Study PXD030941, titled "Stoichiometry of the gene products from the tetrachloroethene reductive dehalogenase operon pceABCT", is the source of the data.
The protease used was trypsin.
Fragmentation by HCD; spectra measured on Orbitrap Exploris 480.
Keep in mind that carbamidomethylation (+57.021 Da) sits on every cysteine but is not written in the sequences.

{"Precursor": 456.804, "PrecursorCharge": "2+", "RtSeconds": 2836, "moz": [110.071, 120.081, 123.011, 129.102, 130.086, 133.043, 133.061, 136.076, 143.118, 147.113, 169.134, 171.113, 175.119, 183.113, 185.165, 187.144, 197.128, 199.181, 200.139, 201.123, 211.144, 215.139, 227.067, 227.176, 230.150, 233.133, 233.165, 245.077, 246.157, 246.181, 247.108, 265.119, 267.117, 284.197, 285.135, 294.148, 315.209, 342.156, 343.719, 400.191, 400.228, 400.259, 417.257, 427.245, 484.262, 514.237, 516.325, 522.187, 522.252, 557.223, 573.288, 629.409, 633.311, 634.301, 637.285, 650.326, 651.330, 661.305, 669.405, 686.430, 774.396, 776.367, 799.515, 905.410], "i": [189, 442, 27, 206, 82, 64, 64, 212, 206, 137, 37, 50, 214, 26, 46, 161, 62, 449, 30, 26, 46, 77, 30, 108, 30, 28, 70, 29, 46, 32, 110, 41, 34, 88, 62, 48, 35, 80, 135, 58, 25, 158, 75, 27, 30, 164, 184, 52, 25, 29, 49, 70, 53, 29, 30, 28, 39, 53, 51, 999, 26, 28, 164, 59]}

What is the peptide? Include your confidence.
LLGLVNKR
Match probability: 99%

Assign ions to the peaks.
ion	m/z
int LG-28	143.12
int LG	171.11
y1	175.12
a2	199.18
b2	227.18
b3	284.20
y5(2+)	315.21
y6(2+)	343.72
y3-17	400.23
y7(2+)	400.26
y3	417.26
y4	516.33
y5	629.41
y6-17	669.41
y6	686.43
y7	799.52
Probable second peptide in the scan: RQDNFADEVM[+15.9949]K (3+, m/z 456.88): y1 147.11, y2 294.15, b3 400.19, b4 514.24, y5 637.29, b5 661.31